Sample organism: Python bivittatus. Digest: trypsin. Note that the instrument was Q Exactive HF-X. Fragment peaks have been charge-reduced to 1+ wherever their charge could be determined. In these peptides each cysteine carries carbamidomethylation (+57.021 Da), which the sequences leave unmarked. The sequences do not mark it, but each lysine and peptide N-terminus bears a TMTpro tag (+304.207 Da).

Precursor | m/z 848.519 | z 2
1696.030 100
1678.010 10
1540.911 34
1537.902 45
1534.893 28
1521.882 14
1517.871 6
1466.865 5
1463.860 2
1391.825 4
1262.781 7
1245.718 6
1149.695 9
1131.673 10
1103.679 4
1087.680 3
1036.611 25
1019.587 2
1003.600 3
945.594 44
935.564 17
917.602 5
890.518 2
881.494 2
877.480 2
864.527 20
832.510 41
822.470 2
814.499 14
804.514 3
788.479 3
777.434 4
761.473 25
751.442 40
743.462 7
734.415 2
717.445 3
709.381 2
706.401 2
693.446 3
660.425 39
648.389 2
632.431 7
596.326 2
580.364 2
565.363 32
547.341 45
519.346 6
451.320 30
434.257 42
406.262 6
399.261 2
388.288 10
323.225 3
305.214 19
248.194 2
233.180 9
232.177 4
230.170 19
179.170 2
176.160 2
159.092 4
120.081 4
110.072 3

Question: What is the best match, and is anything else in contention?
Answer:
1) Q[Deamidated]LITALWNK	confident

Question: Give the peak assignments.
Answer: {"159.092": "Imm-W", "305.214": "cleaved tag", "399.261": "int(LITA)", "406.262": "a1", "434.257": "b1", "451.320": "y1", "519.346": "a2", "547.341": "b2", "565.363": "y2", "632.431": "a3", "660.425": "b3", "734.415": "y3-NH3", "743.462": "b4-H2O", "751.442": "y3", "761.473": "b4", "804.514": "a5", "814.499": "b5-H2O", "832.510": "b5", "864.527": "y4", "917.602": "a6", "935.564": "y5", "945.594": "b6", "1019.587": "y6-NH3", "1036.611": "y6", "1103.679": "a7", "1131.673": "b7", "1149.695": "y7", "1245.718": "b8", "1262.781": "y8", "1696.030": "precursor"}

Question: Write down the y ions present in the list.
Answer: y1, y2, y3, y4, y5, y6, y7 and y8.

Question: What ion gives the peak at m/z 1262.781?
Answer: m/z 1262.781 represents y8, namely the last 8 residues (LITALWNK), charge 1+.